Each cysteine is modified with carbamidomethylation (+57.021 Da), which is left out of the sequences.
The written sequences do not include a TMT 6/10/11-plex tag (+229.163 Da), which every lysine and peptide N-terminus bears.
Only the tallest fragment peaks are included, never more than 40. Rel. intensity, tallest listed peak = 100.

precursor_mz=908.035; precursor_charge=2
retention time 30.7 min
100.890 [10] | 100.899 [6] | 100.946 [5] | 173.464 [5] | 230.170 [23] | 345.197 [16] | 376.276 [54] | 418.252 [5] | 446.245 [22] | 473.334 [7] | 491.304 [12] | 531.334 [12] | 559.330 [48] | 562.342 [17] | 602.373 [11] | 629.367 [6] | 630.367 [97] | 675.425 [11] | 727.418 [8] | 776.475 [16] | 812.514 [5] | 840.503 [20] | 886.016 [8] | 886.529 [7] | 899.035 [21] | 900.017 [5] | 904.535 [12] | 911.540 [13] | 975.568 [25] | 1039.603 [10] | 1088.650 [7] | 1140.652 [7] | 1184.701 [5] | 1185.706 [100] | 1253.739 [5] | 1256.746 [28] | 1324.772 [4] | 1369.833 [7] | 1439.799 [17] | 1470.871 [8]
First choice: DTLAPIAQTLADK [firm]
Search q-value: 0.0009
Neutral mass: 1814.055 Da
Order taken from the database: none
Matched peaks:
100.890 [10] "n/a" | 100.899 [6] "n/a" | 100.946 [5] "n/a" | 173.464 [5] "n/a" | 230.170 [23] "intact tag" | 345.197 [16] "b1" | 376.276 [54] "y1" | 418.252 [5] "a2" | 446.245 [22] "b2" | 473.334 [7] "n/a" | 491.304 [12] "y2" | 531.334 [12] "a3" | 559.330 [48] "b3" | 562.342 [17] "y3" | 602.373 [11] "a4" | 629.367 [6] "n/a" | 630.367 [97] "b4" | 675.425 [11] "y4" | 727.418 [8] "b5" | 776.475 [16] "y5" | 812.514 [5] "a6" | 840.503 [20] "b6" | 886.016 [8] "n/a" | 886.529 [7] "y6-H2O" | 899.035 [21] "prec-H2O^2+" | 900.017 [5] "n/a" | 904.535 [12] "y6" | 911.540 [13] "b7" | 975.568 [25] "y7" | 1039.603 [10] "b8" | 1088.650 [7] "y8" | 1140.652 [7] "b9" | 1184.701 [5] "n/a" | 1185.706 [100] "y9" | 1253.739 [5] "b10" | 1256.746 [28] "y10" | 1324.772 [4] "b11" | 1369.833 [7] "y11" | 1439.799 [17] "b12" | 1470.871 [8] "y12"

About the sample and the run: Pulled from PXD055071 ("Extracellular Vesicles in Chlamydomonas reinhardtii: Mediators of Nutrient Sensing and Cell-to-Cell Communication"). Species of origin: Chlamydomonas reinhardtii. Recorded for this sample: material: extracellular vesicles from culture medium. Cleaved with trypsin. MS instrument: Orbitrap Fusion | fragmentation: HCD.